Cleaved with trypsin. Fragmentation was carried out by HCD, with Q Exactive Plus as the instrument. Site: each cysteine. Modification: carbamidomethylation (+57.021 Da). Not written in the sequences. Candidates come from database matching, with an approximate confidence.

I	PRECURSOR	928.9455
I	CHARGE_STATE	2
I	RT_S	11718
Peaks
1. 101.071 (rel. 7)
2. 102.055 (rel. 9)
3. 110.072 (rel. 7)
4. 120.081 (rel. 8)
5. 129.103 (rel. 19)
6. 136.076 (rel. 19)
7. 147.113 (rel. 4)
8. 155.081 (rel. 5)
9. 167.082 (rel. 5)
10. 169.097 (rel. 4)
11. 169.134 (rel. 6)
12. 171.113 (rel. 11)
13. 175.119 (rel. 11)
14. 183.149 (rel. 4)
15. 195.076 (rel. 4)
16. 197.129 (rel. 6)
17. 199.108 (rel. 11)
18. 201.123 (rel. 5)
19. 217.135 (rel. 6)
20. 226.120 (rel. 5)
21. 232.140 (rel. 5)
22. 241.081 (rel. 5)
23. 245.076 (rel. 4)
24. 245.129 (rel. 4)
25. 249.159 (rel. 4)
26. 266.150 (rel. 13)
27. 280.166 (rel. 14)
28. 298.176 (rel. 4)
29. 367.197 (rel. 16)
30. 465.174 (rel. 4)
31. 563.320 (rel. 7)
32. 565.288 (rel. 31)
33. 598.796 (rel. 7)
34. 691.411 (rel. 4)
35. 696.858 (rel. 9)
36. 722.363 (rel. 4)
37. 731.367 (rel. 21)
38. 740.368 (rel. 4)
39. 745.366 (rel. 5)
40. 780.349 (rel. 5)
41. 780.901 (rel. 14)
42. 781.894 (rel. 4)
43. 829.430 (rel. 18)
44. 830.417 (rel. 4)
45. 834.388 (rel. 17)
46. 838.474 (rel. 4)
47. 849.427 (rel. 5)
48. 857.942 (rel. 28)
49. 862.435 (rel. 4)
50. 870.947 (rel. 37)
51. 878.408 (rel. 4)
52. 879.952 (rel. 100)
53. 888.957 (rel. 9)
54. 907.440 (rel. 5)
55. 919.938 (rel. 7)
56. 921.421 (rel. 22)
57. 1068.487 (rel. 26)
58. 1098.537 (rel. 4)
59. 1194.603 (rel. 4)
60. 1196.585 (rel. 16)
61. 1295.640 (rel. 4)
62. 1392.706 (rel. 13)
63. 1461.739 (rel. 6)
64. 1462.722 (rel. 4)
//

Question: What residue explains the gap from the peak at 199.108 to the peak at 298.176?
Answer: Taking the difference yields 99.068, in agreement with valine (V), residue mass 99.068.

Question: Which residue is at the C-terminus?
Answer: R, arginine.

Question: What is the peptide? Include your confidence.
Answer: TPVS[Phospho]PVKFSPGDFWGR (high)

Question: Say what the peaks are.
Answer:
F immonium	120.081
int(PG)	155.081
int(PV-CO)	169.134
a2	171.113
y1	175.119
int(PV)	197.129
b2	199.108
y2	232.140
b3-H2O	280.166
b3	298.176
b4-H3PO4	367.197
b4	465.174
b6-H3PO4	563.320
y4	565.288
y10++	598.796
b7-H3PO4	691.411
y12++	696.858
y13-H3PO4++	731.367
y13++	780.349
y14-H3PO4++	780.901
y15-H3PO4++	829.430
y7	834.388
precursor-H3PO4++	879.952
precursor-H2O++	919.938
y8	921.421
y9	1068.487
y10	1196.585
y12	1392.706
y13-H3PO4	1461.739

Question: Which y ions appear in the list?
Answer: y1, y2, y4, y7, y8, y9, y10, y12 and y13.

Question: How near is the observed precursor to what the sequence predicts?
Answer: That is an error of +5.7 ppm, since the calculated m/z is 928.9402.

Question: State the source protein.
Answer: Ribosomal protein S6 kinase beta-1 (RPS6KB1, P23443), residues 444 to 459.